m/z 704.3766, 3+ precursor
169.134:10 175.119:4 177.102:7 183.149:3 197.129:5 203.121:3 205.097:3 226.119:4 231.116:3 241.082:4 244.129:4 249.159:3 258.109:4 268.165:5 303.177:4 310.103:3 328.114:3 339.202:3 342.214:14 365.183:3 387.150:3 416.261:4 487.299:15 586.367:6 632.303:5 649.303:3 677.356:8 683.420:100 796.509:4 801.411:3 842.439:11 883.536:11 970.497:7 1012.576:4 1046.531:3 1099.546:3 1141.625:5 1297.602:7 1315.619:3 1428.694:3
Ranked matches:
1. GFDKPSPIQEESIPVALAGR [99%]
Mods: none; Molecular formula: C94H151N25O30; Precursor mass error: +1.0 ppm; Bond coverage: 14 of 19; Protein match: RNA helicase (NEMVEDRAFT_v1g167719, A7S8H2)
Peak labels: internal-PV-CO (169.13), y1+ (175.12), a2+ (177.10), internal-PV (197.13), b2+ (205.10), internal-DK (244.13), internal-QE (258.11), internal-PVA (268.17), y3+ (303.18), internal-PIQ (339.20), y7++ (342.21), b7++ (365.18), internal-QEE (387.15), y4+ (416.26), y5+ (487.30), y6+ (586.37), b6+ (632.30), b12-H2O++ (649.30), y7+ (683.42), y8+ (796.51), b8+ (842.44), y9+ (883.54), b9+ (970.50), y10+ (1012.58), b10+ (1099.55), y11+ (1141.63), b12-H2O+ (1297.60), b12+ (1315.62), b13+ (1428.69)

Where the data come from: The sample was prepared from Nematostella vectensis. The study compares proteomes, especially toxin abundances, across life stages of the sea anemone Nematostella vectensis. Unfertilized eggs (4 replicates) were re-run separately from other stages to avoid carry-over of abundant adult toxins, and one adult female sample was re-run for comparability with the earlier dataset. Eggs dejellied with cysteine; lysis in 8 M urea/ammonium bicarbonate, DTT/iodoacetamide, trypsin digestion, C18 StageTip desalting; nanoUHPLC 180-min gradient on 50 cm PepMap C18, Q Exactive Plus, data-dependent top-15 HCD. Enzymatic digestion was performed using trypsin. Tandem mass spectra were obtained by HCD.